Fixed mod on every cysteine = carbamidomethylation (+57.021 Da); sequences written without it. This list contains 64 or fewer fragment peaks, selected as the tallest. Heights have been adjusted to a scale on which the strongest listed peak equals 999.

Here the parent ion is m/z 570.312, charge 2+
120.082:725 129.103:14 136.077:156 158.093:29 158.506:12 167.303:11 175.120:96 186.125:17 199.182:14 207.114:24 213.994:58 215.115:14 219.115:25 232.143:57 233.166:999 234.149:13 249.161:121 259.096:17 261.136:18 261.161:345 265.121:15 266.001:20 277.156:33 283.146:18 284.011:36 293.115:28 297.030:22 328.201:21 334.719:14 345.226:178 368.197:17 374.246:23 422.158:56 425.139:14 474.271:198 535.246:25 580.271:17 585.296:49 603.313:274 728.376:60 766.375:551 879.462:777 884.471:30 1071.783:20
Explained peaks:
- y_1 +R, 175.120
- y_2 +G, 232.143
- y_3 +I, 345.226
- y_4 +E, 474.271
- y_5 +E, 603.313
- y_6 +Y, 766.375
- y_7 +L, 879.462
- b_2 +FI, 261.161
- b_3 +L, 374.246
- y_1-NH3, 158.093
- y_2-NH3, 215.115
- y_3-NH3, 328.201
- a_2, 233.166
- int(LY-CO), 249.161
- int(EE), 259.096
- int(YE-CO), 265.121
- int(LY), 277.156
- int(YE), 293.115
- int(YEE), 422.158
- int(LYEE), 535.246
- immonium F, 120.082
- immonium Y, 136.077
Sequences that fit:
- FILYEEIGR | near certain, 99%
Modifications: none
Chemical formula: C54H82N12O15
Matched intensity: 90%
Protein's organism: Homo sapiens
Order taken from the database: F1-I2

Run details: This sample is of Homo sapiens origin. Ion dissociation was performed by HCD.